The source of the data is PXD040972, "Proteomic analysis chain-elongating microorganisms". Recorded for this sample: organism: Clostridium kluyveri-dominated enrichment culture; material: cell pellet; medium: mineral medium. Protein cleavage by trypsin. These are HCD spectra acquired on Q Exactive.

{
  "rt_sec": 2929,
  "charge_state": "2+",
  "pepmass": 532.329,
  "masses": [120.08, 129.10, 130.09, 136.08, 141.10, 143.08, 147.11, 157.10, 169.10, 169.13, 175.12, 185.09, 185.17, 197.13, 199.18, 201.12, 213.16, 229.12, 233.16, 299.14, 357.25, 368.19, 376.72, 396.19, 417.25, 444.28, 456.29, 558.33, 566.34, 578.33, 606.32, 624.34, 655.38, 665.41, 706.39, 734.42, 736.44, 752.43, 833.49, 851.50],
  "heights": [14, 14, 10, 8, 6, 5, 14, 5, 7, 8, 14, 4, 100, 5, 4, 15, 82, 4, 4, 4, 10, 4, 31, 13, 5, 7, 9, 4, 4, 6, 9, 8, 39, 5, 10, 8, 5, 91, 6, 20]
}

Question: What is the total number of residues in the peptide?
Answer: Peptide length = 10 residues.

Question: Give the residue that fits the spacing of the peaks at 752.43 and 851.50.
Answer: The distance between the peaks is 99.07, which fits the residue mass of valine (V), 99.07.

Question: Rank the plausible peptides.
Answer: LVVPPNSPIK (0.99)

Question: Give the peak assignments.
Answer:
mz,ion
129.10,y1-H2O
130.09,y1-NH3
147.11,y1
157.10,int(SP-CO)
169.13,int(VP-CO)
185.09,int(SP)
185.17,a2
197.13,int(VP)
213.16,b2
299.14,int(PNS)
357.25,y3
376.72,y7²⁺
396.19,int(PPNS)
417.25,y8-H2O²⁺
444.28,y4
558.33,y5
606.32,int(PPNSPI)
655.38,y6
734.42,y7-H2O
752.43,y7
833.49,y8-H2O
851.50,y8

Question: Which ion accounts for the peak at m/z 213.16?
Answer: The peak at m/z 213.16 belongs to b2, i.e. the first 2 residues (LV), charge 1+.